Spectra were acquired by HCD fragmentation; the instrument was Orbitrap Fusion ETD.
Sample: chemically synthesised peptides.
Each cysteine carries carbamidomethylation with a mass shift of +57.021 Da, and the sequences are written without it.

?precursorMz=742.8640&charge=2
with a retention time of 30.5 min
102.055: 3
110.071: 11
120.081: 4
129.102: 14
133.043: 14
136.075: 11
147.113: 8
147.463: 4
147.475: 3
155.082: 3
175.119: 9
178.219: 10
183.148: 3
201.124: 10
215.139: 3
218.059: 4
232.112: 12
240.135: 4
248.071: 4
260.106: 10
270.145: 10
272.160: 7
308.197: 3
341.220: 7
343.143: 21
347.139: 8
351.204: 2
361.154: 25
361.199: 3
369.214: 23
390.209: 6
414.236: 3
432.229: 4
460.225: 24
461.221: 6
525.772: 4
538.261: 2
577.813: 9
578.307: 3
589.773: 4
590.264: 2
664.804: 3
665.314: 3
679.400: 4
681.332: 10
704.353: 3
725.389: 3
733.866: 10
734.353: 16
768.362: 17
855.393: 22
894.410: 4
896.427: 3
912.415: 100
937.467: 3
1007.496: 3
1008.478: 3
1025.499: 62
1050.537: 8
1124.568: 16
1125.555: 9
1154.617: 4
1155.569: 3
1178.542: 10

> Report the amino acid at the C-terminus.
Arginine (R)

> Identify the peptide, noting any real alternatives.
LSCVIGSSGSFSQR
Certainty: 99%
Could also be: none found

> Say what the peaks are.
{"175.119": "y1+", "390.209": "y3+", "681.332": "y6+", "768.362": "y7+", "855.393": "y8+", "912.415": "y9+", "1025.499": "y10+", "1124.568": "y11+", "201.124": "b2+", "361.154": "b3+", "460.225": "b4+", "894.410": "y9-H2O+", "1007.496": "y10-H2O+", "1008.478": "y10-NH3+", "343.143": "b3-H2O+", "432.229": "a4+", "734.353": "prec-NH3++", "232.112": "internal CV-CO", "248.071": "internal SC", "260.106": "internal CV", "347.139": "internal SCV", "120.081": "imm F", "133.043": "imm C(cam)", "461.221": "b4+ iso1", "1125.555": "y11+ iso1"}

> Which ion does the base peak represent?
The identity of the m/z 912.415 peak is y9+: the last 9 residues (GSSGSFSQR), charge 1+.

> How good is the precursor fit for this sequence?
Referenced to the computed m/z of 742.8617, the error is +3.0 ppm.

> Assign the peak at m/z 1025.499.
The peak at m/z 1025.499 is the ion y10+, which here means the last 10 residues (IGSSGSFSQR), charge 1+.